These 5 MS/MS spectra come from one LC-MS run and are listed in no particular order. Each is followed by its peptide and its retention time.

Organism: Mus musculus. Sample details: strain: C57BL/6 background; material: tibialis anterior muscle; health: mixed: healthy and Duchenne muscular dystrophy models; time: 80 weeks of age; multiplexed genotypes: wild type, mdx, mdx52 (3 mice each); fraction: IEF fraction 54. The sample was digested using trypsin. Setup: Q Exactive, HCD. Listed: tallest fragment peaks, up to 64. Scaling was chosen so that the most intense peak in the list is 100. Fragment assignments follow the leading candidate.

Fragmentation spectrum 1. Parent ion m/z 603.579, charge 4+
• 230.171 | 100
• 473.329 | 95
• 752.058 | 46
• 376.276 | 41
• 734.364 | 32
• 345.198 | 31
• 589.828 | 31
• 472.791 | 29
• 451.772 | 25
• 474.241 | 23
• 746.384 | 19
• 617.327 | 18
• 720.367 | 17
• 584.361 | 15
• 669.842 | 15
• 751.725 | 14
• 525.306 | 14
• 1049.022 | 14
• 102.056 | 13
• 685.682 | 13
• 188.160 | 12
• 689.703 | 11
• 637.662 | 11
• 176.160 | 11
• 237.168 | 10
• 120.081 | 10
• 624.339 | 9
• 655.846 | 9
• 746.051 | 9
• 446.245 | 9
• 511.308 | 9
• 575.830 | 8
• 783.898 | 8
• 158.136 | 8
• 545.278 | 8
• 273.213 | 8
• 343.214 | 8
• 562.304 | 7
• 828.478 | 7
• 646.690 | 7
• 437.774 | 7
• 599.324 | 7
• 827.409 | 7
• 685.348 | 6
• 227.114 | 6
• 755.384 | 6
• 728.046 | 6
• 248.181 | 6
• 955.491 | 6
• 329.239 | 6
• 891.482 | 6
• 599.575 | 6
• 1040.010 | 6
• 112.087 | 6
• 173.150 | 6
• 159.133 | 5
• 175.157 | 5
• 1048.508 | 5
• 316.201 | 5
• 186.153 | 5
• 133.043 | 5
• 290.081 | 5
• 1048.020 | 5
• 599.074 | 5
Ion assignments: 376.276 = y1; 473.329 = y2; 237.168 = y2++; 472.791 = y6++; 617.327 = y8++; 755.384 = y10++; 646.690 = y12+++; 689.703 = y13+++; 345.198 = b1; 474.241 = b2; 545.278 = b3; 451.772 = b4++; 525.306 = b5++; 589.828 = b6++; 669.842 = b7++; 734.364 = b8++; 783.898 = b9++; 827.409 = b10++; 584.361 = y3-H2O; 828.478 = y5-NH3; 746.384 = y10-H2O++; 446.245 = a2; 599.074 = precursor-H2O++++; 599.324 = precursor-NH3++++; 290.081 = internal EC[+57.0215]; 102.056 = imm(E); 112.087 = imm(R-NH3); 120.081 = imm(F); 133.043 = imm(C(cam)); 230.171 = cleaved tag; 599.575 = precursor-NH3++++ isotope
Putative IDs:
  [+229.1629]-DEAK[+229.1629]FEC[+57.0215]EVSREPK[+229.1629] (prob. 99%)
RT (min): 30.3

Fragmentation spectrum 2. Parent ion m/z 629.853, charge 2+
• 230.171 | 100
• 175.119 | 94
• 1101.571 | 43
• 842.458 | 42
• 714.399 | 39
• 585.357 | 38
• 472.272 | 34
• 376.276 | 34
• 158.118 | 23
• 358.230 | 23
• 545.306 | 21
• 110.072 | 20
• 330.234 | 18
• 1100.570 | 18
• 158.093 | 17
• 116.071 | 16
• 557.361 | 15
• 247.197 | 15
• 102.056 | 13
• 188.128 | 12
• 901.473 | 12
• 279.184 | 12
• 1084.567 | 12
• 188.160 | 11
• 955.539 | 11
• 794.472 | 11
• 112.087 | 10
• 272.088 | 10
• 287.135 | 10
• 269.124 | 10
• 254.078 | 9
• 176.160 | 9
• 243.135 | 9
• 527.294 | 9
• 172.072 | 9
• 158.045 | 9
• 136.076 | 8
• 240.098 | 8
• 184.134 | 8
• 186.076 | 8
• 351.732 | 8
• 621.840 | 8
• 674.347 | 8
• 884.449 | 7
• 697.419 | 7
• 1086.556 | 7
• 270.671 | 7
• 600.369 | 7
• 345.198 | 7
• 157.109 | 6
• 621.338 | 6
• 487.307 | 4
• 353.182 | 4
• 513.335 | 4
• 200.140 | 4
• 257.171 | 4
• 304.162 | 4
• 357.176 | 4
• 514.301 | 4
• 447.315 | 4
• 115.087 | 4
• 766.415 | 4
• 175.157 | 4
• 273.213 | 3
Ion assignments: 175.119 = y1; 304.162 = y2; 545.306 = y4; 674.347 = y5; 901.473 = y7; 358.230 = b1; 472.272 = b2; 585.357 = b3; 714.399 = b4; 842.458 = b5; 955.539 = b6; 157.109 = y1-H2O; 158.093 = y1-NH3; 287.135 = y2-NH3; 527.294 = y4-H2O; 884.449 = y7-NH3; 330.234 = a1; 557.361 = a3; 621.338 = precursor-NH3++; 243.135 = internal IE; 357.176 = internal NIE; 102.056 = imm(E); 112.087 = imm(R-NH3); 230.171 = cleaved tag; 621.840 = precursor-NH3++ isotope
Putative IDs:
  [+229.1629]-QNIEQLER (prob. 99%)
RT (min): 27.4

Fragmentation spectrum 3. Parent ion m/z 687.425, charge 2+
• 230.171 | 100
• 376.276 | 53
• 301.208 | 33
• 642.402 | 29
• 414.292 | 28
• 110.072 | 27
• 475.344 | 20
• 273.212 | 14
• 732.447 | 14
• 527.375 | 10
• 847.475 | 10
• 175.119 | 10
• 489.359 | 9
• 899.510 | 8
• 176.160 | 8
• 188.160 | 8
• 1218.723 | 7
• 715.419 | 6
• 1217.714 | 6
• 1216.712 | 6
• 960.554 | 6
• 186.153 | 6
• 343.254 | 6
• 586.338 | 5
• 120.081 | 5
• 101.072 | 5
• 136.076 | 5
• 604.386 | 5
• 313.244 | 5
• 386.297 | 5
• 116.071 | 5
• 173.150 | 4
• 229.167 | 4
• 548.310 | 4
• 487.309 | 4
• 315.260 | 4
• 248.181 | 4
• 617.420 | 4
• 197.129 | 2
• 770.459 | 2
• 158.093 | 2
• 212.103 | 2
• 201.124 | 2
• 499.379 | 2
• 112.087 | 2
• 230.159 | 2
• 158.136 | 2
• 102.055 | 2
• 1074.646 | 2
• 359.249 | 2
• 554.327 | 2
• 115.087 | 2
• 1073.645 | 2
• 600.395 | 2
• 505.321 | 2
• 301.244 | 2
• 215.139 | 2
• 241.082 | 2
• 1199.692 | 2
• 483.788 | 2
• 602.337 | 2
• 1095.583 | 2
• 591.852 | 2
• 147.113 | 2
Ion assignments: 376.276 = y1; 475.344 = y2; 604.386 = y3; 732.447 = y4; 847.475 = y5; 960.554 = y6; 1073.645 = y7; 301.208 = b1; 414.292 = b2; 527.375 = b3; 642.402 = b4; 770.459 = b5; 899.510 = b6; 359.249 = y1-NH3; 715.419 = y4-NH3; 273.212 = a1; 386.297 = a2; 499.379 = a3; 101.072 = imm(Q); 102.055 = imm(E); 230.171 = cleaved tag; 1074.646 = y7 isotope
Putative IDs:
  [+229.1629]-ALIDQEVK[+229.1629] (prob. 99%)
RT (min): 39.2

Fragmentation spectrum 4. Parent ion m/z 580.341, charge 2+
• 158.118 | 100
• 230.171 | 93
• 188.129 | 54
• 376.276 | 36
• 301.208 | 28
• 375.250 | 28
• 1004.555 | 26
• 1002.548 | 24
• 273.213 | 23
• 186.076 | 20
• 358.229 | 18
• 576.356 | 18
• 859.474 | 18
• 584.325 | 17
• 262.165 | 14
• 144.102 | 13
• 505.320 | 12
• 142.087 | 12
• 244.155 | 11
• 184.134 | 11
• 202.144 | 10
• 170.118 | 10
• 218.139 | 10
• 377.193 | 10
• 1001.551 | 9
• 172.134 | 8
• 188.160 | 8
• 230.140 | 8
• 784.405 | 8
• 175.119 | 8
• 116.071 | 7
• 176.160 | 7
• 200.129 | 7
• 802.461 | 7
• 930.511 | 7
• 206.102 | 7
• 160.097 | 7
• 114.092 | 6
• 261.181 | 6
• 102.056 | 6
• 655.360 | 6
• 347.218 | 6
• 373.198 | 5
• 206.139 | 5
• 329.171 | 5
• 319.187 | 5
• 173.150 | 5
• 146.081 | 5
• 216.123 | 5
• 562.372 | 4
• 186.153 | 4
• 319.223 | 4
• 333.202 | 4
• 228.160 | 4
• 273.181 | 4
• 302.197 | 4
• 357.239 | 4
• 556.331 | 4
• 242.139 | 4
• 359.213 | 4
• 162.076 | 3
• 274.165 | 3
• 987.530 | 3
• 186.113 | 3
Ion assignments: 376.276 = y1; 505.320 = y2; 576.356 = y3; 859.474 = y6; 301.208 = b1; 358.229 = b2; 584.325 = b4; 655.360 = b5; 784.405 = b6; 273.213 = a1; 556.331 = a4; 102.056 = imm(E); 230.171 = cleaved tag
Putative IDs:
  [+229.1629]-AGPEAEK[+229.1629] (prob. 98%)
RT (min): 18.4

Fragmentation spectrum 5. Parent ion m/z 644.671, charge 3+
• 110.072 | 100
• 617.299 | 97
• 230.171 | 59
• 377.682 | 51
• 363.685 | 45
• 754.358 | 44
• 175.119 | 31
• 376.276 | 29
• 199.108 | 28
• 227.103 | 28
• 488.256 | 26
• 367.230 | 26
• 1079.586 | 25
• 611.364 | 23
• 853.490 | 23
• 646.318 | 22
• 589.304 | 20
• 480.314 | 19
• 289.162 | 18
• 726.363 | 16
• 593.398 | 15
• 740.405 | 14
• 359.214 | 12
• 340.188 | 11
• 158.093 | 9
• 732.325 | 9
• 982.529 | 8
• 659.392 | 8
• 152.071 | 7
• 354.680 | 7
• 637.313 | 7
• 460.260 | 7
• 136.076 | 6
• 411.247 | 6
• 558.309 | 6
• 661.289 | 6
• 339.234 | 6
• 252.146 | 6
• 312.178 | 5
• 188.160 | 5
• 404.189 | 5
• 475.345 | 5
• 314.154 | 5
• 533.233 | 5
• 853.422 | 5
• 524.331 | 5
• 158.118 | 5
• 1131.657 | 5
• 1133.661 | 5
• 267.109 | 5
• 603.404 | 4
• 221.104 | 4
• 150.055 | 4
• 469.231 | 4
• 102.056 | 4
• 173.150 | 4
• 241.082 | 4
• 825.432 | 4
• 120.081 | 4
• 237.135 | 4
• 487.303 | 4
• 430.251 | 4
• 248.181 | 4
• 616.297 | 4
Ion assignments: 175.119 = y1; 312.178 = y2; 411.247 = y3; 524.331 = y4; 611.364 = y5; 740.405 = y6; 853.490 = y7; 982.529 = y8; 1079.586 = y9; 359.214 = b1; 488.256 = b2; 617.299 = b3; 754.358 = b4; 377.682 = b4++; 853.422 = b5; 158.093 = y1-NH3; 460.260 = a2; 589.304 = a3; 726.363 = a4; 825.432 = a5; 199.108 = internal PE-CO; 227.103 = internal PE; 237.135 = internal HV; 267.109 = internal EH; 340.188 = internal PEL; 469.231 = internal PELE; 102.056 = imm(E); 110.072 = imm(H); 230.171 = cleaved tag
Putative IDs:
  [+229.1629]-EEEHVPELESIVHR (prob. 99%)
RT (min): 36.1